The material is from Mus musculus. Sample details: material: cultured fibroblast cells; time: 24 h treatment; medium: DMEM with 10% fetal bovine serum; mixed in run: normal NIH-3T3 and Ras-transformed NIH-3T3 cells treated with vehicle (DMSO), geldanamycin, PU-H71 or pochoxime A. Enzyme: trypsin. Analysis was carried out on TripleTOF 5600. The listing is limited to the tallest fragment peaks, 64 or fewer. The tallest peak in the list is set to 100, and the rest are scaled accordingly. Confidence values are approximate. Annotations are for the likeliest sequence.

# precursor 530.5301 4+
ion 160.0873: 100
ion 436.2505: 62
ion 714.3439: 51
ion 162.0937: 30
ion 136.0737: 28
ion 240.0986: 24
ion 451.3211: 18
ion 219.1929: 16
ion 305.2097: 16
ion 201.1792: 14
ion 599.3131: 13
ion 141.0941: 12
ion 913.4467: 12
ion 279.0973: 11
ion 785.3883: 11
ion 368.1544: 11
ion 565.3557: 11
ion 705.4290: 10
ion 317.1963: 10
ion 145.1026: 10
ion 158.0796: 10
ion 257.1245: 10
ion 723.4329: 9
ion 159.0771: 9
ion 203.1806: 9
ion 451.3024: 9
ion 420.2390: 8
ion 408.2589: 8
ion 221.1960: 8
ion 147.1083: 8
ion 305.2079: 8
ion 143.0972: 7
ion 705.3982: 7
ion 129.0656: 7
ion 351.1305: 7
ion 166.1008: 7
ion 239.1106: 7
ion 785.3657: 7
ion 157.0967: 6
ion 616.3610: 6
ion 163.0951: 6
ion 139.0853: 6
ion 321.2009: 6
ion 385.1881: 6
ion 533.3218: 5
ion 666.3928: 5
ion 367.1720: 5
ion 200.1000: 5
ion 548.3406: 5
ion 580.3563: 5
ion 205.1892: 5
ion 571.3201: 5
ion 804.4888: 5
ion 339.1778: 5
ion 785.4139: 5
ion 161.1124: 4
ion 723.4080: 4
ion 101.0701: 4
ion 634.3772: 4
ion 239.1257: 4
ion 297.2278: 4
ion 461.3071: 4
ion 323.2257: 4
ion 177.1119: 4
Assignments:
| m/z | ion |
|---|---|
| 451.3211 | y1 +K[+304.2054] |
| 565.3557 | y2 +N |
| 723.4329 | y4 +GT |
| 436.2505 | b1 +[+304.2054]-M |
| 599.3131 | b2 +Y |
| 714.3439 | b3 +D |
| 785.3883 | b4 +A |
| 913.4467 | b5 +Q |
| 548.3406 | y2-NH3 |
| 705.4290 | y4-H2O |
| 804.4888 | y5-H2O |
| 408.2589 | a1 |
| 571.3201 | a2 |
| 101.0701 | immonium Q |
| 136.0737 | immonium Y |
Plausible peptides:
1. [+304.2054]-MYDAQQQQVGTNK[+304.2054], very high
Modifications: an iTRAQ 8-plex tag on the N-terminus and an iTRAQ 8-plex tag on K13
Chemical formula: C76[13C]14H147N25[15N]2O29S
Calculated mass: 2118.0989 Da
Mass error: -3.6 ppm
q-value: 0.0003
Precursor neutral mass: 2118.091 Da
Order not fixed by the main ion series: Q6-V9, G10-T11